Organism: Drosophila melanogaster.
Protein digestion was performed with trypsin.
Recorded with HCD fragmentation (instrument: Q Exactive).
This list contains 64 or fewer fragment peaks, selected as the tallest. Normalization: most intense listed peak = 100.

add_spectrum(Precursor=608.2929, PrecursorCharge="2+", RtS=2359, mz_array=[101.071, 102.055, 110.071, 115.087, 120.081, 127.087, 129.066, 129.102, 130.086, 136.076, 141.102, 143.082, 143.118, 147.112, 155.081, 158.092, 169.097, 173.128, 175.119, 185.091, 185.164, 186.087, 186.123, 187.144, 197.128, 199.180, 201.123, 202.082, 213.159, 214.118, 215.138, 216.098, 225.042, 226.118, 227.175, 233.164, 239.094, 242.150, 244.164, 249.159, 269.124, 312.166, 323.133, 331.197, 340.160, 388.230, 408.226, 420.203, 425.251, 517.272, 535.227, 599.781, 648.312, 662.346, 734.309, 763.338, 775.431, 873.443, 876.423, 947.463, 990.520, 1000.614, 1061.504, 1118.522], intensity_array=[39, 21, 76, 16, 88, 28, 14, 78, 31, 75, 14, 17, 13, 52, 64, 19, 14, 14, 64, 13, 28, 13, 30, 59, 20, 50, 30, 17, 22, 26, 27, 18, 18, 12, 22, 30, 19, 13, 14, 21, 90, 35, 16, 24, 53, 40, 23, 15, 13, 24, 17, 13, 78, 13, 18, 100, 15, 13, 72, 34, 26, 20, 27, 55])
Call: PGNALDMEAAAR
Certainty: 99%
Error: -0.1 ppm
Share of listed intensity explained: 42%
Backbone bonds with an ion: 9 of 11
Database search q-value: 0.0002
Neutral mass: 1214.571 Da
Assignments:
763.338,y7
269.124,b3
648.312,y6
876.423,y8
155.081,b2
175.119,y1
1118.522,y11
340.160,b4
388.230,y4
312.166,a4
947.463,y9
127.087,a2
1061.504,y10
214.118,AAA internal
517.272,y5
102.055,immonium E
158.092,y1-NH3
323.133,b4-NH3
599.781,precursor-NH3++